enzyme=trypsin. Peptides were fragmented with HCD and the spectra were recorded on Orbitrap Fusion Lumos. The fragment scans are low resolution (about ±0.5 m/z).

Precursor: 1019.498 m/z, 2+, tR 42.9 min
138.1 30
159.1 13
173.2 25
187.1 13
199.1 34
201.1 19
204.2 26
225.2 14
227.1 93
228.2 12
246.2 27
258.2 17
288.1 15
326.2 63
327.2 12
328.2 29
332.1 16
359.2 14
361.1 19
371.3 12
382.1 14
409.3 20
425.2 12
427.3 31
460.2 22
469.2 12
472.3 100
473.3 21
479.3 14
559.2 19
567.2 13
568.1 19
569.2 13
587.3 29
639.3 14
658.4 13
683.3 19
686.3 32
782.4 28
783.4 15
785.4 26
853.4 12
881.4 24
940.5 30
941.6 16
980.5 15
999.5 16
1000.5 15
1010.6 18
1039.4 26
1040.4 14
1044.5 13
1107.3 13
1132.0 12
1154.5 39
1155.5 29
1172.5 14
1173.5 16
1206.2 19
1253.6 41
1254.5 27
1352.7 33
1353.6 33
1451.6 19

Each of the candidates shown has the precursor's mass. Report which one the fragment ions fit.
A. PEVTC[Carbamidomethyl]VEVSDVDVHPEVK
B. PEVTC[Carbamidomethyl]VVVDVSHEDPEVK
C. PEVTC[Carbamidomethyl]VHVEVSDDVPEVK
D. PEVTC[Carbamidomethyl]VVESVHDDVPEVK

Select B (PEVTC[Carbamidomethyl]VVVDVSHEDPEVK).

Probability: 99%
Matched peaks:
199.1	a2
227.1	b2
246.2	y2
326.2	b3
409.3	b4-H2O
427.3	b4
472.3	y4
473.3	y4 M+1
559.2	a5
587.3	b5 or y5
658.4	a6
686.3	b6
785.4	b7
853.4	y7
940.5	y8
941.6	y8 M+1
999.5	b9
1010.6	prec-H2O^2+
1039.4	y9
1040.4	y9 M+1
1154.5	y10
1155.5	y10 M+1
1253.6	y11
1254.5	y11 M+1
1352.7	y12
1353.6	y12 M+1
1451.6	b13 or y13